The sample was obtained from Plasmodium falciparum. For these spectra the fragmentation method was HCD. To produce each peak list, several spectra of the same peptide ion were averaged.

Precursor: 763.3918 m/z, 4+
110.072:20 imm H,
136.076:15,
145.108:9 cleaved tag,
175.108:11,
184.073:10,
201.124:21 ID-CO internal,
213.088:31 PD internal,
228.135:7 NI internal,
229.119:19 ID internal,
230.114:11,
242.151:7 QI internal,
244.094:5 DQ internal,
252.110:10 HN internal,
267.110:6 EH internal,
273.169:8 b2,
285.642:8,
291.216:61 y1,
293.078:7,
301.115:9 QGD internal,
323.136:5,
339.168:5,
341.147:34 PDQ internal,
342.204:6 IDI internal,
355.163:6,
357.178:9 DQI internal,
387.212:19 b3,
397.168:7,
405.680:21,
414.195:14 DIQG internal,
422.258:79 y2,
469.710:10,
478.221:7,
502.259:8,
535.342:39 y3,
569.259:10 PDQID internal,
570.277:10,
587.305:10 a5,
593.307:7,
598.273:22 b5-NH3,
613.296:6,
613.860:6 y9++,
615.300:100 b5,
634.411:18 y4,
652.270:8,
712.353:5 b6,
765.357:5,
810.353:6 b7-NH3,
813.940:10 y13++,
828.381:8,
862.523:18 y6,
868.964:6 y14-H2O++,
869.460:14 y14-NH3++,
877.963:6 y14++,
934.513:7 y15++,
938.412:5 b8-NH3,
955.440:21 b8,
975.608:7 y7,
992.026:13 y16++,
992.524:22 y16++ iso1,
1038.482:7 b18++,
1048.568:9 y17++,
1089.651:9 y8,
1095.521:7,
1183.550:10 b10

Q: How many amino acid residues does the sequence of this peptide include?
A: A total of 25 residues.

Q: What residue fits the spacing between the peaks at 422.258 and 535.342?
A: gap=113.084; residue=leucine or isoleucine (L/I); residue mass=113.084

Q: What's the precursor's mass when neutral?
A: Neutral mass: 3049.538 Da; formula: (m/z − 1.00728) × 4.

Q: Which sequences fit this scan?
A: {"(itraq4)-GANNNPDQIDIQGDVEHNIVEVIMK(itraq4)": 0.99}

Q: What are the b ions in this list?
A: b2, b3, b5, b6, b8, b10 and b18.

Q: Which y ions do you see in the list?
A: y1, y2, y3, y4, y6, y7, y8, y9, y13, y14, y15, y16 and y17.

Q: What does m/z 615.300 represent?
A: m/z 615.300: b5, the first 5 residues (GANNN), charge 1+.